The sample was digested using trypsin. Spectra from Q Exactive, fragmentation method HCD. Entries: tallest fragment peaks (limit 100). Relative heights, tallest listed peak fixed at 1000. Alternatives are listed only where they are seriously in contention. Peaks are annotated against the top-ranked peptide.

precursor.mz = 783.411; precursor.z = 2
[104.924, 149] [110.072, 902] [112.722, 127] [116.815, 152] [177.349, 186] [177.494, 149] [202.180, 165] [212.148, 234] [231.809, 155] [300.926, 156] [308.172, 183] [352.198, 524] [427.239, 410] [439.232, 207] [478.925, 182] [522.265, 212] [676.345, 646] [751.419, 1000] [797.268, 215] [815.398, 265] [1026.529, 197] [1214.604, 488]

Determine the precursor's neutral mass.
1564.807 Da, where the mass equals 2 times (m/z − 1.00728).

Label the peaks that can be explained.
212.15 (y2), 427.24 (y4), 751.42 (y7), 1026.53 (y9), 676.35 (y12++), 352.20 (b3), 439.23 (b4), 815.40 (b7), 522.27 (b5-H2O), 110.07 (imm(H))

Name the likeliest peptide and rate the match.
TLHSTFQPNISQGK[Label:13C(6)15N(2)] (0.99)

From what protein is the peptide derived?
Myoferlin (MYOF, Q9NZM1), residues 1746 to 1759.